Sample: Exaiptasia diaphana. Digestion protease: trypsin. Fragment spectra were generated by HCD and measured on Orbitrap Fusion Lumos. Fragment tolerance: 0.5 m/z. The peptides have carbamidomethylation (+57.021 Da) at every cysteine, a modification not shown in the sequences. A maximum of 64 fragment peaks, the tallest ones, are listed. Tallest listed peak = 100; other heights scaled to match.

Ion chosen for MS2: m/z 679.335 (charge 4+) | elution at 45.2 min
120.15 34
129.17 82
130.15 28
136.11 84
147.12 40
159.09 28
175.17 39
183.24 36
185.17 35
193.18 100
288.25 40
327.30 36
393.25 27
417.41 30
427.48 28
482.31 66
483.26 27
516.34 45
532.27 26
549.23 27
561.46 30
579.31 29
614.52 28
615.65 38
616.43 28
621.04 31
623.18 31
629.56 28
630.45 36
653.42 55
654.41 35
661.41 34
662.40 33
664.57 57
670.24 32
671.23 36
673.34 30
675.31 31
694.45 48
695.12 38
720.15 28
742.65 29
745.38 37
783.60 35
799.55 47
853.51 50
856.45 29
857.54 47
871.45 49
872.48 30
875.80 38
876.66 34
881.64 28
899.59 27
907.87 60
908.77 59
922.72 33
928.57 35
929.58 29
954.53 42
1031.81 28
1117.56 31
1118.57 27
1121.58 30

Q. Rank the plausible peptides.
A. {"LRPDPYEYSHEPIYTAEHVELR": 0.99}

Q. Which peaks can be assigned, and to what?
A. 136.11 imm(Y), 482.31 b4, 664.57 y11^2+, 653.42 y5, 853.51 y7, 871.45 b7, 694.45 b11^2+, 799.55 b13^2+, 516.34 y4, 954.53 y8, 288.25 y2, 175.17 y1, 745.38 y18^3+, 783.60 y19^3+, 922.72 y15^2+, 1117.56 y9, 872.48 b7 iso1, 417.41 y3, 1121.58 b9, 579.31 b5, 720.15 y12-H2O^2+, 427.48 y7^2+ or b7-H2O^2+, 1031.81 b17^2+, 483.26 b4 iso1, 1118.57 y9 iso1, 532.27 y13^3+

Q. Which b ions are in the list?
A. b4, b5, b7, b9, b11, b13 and b17.

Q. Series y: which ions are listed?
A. y1, y2, y3, y4, y5, y7, y8, y9, y11, y13, y15, y18 and y19.

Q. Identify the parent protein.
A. Acyl-CoA dehydrogenase 6 (A0A913X8T0), residues 32 to 53.

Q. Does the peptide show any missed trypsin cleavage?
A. No site was missed.